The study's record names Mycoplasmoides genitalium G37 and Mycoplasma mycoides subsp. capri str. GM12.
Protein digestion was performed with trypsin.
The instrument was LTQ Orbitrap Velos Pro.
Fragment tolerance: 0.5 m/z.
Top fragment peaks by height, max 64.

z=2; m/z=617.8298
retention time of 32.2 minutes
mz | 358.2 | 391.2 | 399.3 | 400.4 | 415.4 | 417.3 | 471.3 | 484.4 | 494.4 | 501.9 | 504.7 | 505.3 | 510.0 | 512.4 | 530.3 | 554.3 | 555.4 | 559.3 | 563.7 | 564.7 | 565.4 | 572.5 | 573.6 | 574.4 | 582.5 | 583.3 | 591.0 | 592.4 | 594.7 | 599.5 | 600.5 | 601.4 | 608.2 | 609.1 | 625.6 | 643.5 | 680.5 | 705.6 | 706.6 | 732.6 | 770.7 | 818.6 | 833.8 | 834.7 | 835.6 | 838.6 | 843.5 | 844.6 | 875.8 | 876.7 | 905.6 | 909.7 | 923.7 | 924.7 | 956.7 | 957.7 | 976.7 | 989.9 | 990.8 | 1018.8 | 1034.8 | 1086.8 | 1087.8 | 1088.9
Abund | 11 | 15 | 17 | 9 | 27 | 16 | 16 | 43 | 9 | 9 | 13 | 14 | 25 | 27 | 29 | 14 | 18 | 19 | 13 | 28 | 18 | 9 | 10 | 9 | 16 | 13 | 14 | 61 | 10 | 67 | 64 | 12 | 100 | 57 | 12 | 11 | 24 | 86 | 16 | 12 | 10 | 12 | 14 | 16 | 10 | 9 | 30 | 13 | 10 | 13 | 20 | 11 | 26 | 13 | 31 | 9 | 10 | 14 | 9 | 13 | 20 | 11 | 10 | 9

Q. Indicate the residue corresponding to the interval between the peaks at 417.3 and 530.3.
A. Measured gap 113.0 versus residue mass 113.1: a match to leucine or isoleucine (L/I).

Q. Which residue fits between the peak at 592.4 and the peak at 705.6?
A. Gap of 113.2 observed, consistent with residue mass 113.1 for leucine or isoleucine (L/I).

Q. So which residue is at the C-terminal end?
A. K, lysine.

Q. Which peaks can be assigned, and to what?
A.
505.3	y4
592.4	y5 +S
705.6	y6 +L
818.6	y7 +I
905.6	y8 +S
417.3	b4
530.3	b5 +I
643.5	b6 +L
399.3	b4-H2O
512.4	b5-H2O
706.6	y6 13C

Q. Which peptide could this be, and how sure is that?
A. ISESILSEQTK
P(correct): 0.99
Also possible: none

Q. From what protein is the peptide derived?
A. UvrABC system protein B (uvrB, Q6MS38, Mycoplasma mycoides), residues 602 to 612.

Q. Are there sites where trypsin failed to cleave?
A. None present.

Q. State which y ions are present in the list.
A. y4, y5, y6, y7 and y8.